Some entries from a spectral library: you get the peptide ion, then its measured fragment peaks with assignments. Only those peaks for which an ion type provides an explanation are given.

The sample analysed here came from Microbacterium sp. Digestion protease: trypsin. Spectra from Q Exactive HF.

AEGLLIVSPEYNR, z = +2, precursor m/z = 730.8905
102.06 [59] <imm(E)>
136.07 [97] <imm(Y)>
143.12 [100] <internal GL-CO>
158.09 [58] <y1-NH3>
171.11 [68] <internal GL>
173.09 [127] <a2>
175.12 [226] <y1>
199.18 [88] <internal LL-CO>
201.09 [416] <b2>
227.18 [72] <internal LL>
258.11 [999] <b3>
284.20 [86] <internal GLL>
343.20 [417] <a4>
371.19 [450] <b4>
456.28 [257] <a5>
484.28 [193] <b5>
678.32 [302] <y5>
765.35 [738] <y6>
864.42 [896] <y7>
977.50 [527] <y8>
1090.59 [237] <y9>
Match probability: 0.99